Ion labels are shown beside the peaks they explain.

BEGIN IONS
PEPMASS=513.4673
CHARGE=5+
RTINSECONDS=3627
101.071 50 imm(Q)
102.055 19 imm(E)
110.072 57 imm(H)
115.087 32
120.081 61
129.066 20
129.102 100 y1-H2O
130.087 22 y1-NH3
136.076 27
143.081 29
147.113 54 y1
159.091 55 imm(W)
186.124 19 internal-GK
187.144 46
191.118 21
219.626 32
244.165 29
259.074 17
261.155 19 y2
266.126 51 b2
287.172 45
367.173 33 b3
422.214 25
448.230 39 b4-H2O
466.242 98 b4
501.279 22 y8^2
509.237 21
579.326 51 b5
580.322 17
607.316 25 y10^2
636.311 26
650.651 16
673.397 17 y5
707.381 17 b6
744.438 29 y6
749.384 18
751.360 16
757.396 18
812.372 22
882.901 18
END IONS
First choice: HQTVLQNTEGKNPDAWAK(cam)NLNK
Chance of being right: 0.70
Neutral mass: 2562.300 Da

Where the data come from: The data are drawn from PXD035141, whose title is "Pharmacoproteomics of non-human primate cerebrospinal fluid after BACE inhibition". The specimen is from Macaca mulatta. The sample: material: cerebrospinal fluid. Proteolytic enzyme: trypsin. Measured on Q Exactive (HCD).